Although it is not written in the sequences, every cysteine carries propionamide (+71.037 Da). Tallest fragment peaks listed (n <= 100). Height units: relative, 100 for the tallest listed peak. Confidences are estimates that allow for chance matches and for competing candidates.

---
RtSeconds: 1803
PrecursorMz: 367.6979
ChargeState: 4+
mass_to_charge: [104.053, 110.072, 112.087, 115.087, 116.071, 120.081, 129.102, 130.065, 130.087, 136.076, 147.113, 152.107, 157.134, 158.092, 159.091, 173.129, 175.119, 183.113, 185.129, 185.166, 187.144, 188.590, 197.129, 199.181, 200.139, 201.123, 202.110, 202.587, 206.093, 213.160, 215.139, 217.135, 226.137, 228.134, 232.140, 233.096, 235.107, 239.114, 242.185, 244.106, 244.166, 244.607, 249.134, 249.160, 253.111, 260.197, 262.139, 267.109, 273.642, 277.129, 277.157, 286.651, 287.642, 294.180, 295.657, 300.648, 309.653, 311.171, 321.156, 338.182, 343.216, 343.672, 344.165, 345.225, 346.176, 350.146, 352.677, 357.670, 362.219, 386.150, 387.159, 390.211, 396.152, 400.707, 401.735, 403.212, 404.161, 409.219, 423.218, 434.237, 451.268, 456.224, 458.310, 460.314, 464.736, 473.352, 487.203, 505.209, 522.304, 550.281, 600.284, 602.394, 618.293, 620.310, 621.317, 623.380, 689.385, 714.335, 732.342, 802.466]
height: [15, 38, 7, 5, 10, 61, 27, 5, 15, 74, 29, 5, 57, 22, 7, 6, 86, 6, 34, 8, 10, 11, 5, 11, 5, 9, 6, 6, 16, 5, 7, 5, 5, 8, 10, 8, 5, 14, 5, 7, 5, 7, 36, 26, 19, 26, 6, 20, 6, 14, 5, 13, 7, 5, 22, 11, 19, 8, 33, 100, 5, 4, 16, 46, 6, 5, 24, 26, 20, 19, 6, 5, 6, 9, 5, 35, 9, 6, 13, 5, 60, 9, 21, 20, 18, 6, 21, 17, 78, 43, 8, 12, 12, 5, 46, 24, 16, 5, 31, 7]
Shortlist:
1. HEHTLNLTALYR - tentative
2. HEHTLNLTAIYR - tentative
Peak annotations (first sequence): 338.182 -> y(2), 175.119 -> y(1), 522.304 -> y(4), 136.076 -> imm(Y), 451.268 -> y(3), 157.134 -> internal AL-CO, 110.072 -> imm(H), 185.129 -> internal AL, 321.156 -> y(2)-NH3, 732.342 -> b(6), 249.160 -> internal LY-CO, 357.670 -> b(6)-H2O++, 158.092 -> y(1)-NH3, 487.203 -> b(4)-H2O, 267.109 -> b(2), 309.653 -> b(5)++, 253.111 -> b(4)++, 464.736 -> b(8)-H2O++, 505.209 -> b(4), 239.114 -> a(2), 423.218 -> b(7)++, 618.293 -> b(5), 300.648 -> b(5)-H2O++, 187.144 -> internal TL-CO, 600.284 -> b(5)-H2O, 228.134 -> internal LN, 215.139 -> internal TL, 112.087 -> imm(R-NH3), 244.106 -> b(4)-H2O++, 202.587 -> b(3)++, 197.129 -> internal TL-H2O, 200.139 -> internal LN-CO, 434.237 -> y(3)-NH3, 714.335 -> b(6)-H2O, 226.137 -> y(3)++, 277.157 -> internal LY

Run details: Proteins were cut into peptides with trypsin. The peptides were measured on Q Exactive.